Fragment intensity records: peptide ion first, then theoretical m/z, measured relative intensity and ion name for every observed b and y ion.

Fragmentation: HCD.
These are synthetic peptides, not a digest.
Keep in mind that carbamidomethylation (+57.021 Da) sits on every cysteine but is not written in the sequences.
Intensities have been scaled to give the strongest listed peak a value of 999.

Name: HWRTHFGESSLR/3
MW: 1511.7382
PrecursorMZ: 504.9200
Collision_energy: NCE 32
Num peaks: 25
175.119 320 y1
288.203 10 y2
291.151 10 b4^2+
324.146 60 b2
359.680 180 b5^2+
375.235 20 y3
398.203 20 y7^2+
433.214 80 b6^2+
461.725 40 b7^2+
462.267 150 y4
466.733 30 y8^2+
480.247 30 b3
517.257 30 y9^2+
526.246 70 b8^2+
569.763 20 b9^2+
581.294 50 b4
591.310 70 y5
595.307 190 y10^2+
613.279 50 b10^2+
648.331 370 y6
688.347 999 y11^2+
718.353 130 b5
795.400 180 y7
932.458 20 y8
1033.506 30 y9

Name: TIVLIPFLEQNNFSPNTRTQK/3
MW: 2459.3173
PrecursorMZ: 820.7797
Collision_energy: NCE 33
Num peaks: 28
147.113 30 y1
215.139 999 b2
275.171 10 y2
314.207 959 b3
376.219 40 y3
422.735 10 y7^2+
427.292 350 b4
532.320 50 y4
540.376 20 b5
633.368 40 y5
717.858 40 y12^2+
747.411 30 y6
782.379 50 y13^2+
838.921 100 y14^2+
844.464 470 y7
912.455 70 y15^2+
931.496 310 y8
960.982 869 y16^2+
1017.524 110 y17^2+
1074.066 30 y18^2+
1078.564 150 y9
1123.600 30 y19^2+
1192.607 120 y10
1306.650 170 y11
1434.708 140 y12
1563.751 120 y13
1676.835 40 y14
1920.956 30 y16

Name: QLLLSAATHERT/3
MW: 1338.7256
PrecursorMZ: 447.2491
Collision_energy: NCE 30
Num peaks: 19
120.066 50 y1
242.150 70 b2
271.638 220 y4^2+
276.167 70 y2
322.162 200 y5^2+
355.234 20 b3
357.680 180 y6^2+
393.199 230 y7^2+
405.209 210 y3
436.715 999 y8^2+
493.257 509 y9^2+
542.268 350 y4
549.799 230 y10^2+
606.341 20 y11^2+
643.316 330 y5
714.353 250 y6
785.390 160 y7
872.422 360 y8
985.506 50 y9

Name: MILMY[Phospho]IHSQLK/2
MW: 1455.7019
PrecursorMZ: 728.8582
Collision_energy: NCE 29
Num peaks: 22
147.113 70 y1
245.132 669 b2
260.197 50 y2
358.216 270 b3
388.255 40 y3
475.287 160 y4
484.734 70 y7^2+
489.256 30 b4
550.254 260 y8^2+
606.796 999 y9^2+
612.346 220 y5
663.338 120 y10^2+
725.430 210 y6
732.286 60 b5
845.370 10 b6
968.460 509 y7
982.429 40 b7
1099.501 719 y8
1197.520 10 b9
1212.585 849 y9
1310.604 30 b10
1325.669 50 y10

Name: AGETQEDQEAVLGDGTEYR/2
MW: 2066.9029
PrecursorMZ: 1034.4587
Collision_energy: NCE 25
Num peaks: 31
175.119 70 y1
258.108 40 b3
338.182 100 y2
359.156 80 b4
467.225 60 y3
487.215 70 b5
568.273 40 y4
616.257 110 b6
625.294 280 y5
731.284 130 b7
740.321 140 y6
797.342 929 y7
855.384 50 y15^2+
859.343 110 b8
905.908 90 y16^2+
910.427 999 y8
988.385 190 b9
998.940 20 y18^2+
1009.495 390 y9
1059.422 230 b10
1080.532 370 y10
1158.491 360 b11
1209.575 230 y11
1271.575 220 b12
1328.596 30 b13
1337.633 160 y12
1443.623 60 b14
1452.660 240 y13
1581.703 180 y14
1709.761 40 y15
1730.735 20 b17

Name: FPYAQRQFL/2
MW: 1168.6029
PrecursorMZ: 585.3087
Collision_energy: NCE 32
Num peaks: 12
132.102 140 y1
245.128 190 b2
279.170 50 y2
446.227 80 b7^2+
479.229 40 b4
511.775 739 y8^2+
563.330 60 y4
691.389 180 y5
762.426 709 y6
891.447 70 b7
925.489 999 y7
1022.542 300 y8

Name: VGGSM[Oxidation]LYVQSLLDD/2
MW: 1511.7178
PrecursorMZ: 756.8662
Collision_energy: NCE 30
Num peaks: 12
134.045 240 y1
249.072 999 y2
301.151 80 b4
362.156 400 y3
448.186 130 b5
561.270 200 b6
562.272 90 y5
724.333 559 b7
823.402 539 b8
951.460 190 b9
952.462 140 y8
1038.492 230 b10

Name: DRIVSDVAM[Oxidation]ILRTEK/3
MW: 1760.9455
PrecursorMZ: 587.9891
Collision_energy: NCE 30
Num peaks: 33
147.113 709 y1
242.648 20 b4^2+
267.156 20 y4^2+
272.135 40 b2
276.155 30 y2
323.698 30 y5^2+
343.677 90 b6^2+
377.203 80 y3
380.240 100 y6^2+
385.219 30 b3
393.211 130 b7^2+
428.730 220 b8^2+
453.758 270 y7^2+
484.288 80 b4
489.276 320 y8^2+
502.247 140 b9^2+
533.304 210 y4
538.810 300 y9^2+
571.320 90 b5
639.840 50 y11^2+
646.388 460 y5
686.347 999 b6
689.374 90 y12^2+
693.382 80 b12^2+
743.906 300 b13^2+
745.916 80 y13^2+
759.472 390 y6
785.415 619 b7
808.427 450 b14^2+
856.452 390 b8
906.508 210 y7
977.545 130 y8
1003.488 120 b9

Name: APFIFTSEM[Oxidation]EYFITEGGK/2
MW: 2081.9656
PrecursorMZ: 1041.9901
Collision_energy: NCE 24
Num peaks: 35
147.113 60 y1
169.097 290 b2
204.134 100 y2
261.156 480 y3
316.166 999 b3
390.198 270 y4
429.250 769 b4
491.246 919 y5
576.318 450 b5
604.330 350 y6
677.366 250 b6
703.811 30 y12^2+
751.398 340 y7
754.335 60 y13^2+
764.398 70 b7
827.869 100 y14^2+
884.411 110 y15^2+
893.440 110 b8
914.462 230 y8
957.945 90 y16^2+
1006.471 250 y17^2+
1040.476 90 b9
1043.504 180 y9
1169.518 100 b10
1190.540 240 y10
1319.582 300 y11
1332.582 130 b11
1406.614 649 y12
1479.650 100 b12
1507.662 799 y13
1592.734 170 b13
1654.730 759 y14
1767.815 120 y15
1822.824 30 b15
1914.883 60 y16

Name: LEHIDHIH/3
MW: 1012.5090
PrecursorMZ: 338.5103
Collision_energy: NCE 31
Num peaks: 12
156.077 999 y1
203.614 10 y3^2+
261.127 10 y4^2+
269.161 130 y2
317.669 20 y5^2+
380.193 70 b3
386.198 100 y6^2+
406.220 60 y3
450.720 30 y7^2+
521.247 90 y4
634.331 90 y5
745.363 20 b6

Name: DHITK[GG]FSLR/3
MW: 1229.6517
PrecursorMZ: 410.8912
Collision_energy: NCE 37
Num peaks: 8
175.119 280 y1
253.093 999 b2
288.203 130 y2
366.177 310 b3
375.235 619 y3
467.225 80 b4
522.303 509 y4
764.441 10 y5

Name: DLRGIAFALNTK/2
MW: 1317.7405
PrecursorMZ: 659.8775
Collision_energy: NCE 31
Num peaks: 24
147.113 220 y1
229.118 40 b2
248.160 380 y2
362.203 270 y3
385.219 60 b3
422.737 90 b8^2+
475.287 100 y4
479.279 30 b9^2+
536.301 20 b10^2+
545.822 30 y10^2+
546.325 90 y5
555.325 50 b5
586.825 60 b11^2+
602.364 999 y11^2+
626.362 100 b6
693.393 40 y6
764.430 60 y7
773.430 180 b7
844.468 480 b8
877.514 10 y8
934.536 50 y9
957.552 380 b9
1071.595 260 b10
1172.642 90 b11

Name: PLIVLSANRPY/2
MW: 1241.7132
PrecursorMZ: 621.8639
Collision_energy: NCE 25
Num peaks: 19
211.144 899 b2
279.134 340 y2
324.228 809 b3
423.297 689 b4
435.235 120 y3
482.801 130 b9^2+
516.795 40 y9^2+
531.327 10 b10^2+
536.381 410 b5
549.278 190 y4
620.315 340 y5
623.413 140 b6
694.450 30 b7
707.347 999 y6
820.431 829 y7
919.500 699 y8
964.594 160 b9
1032.584 509 y9
1145.668 70 y10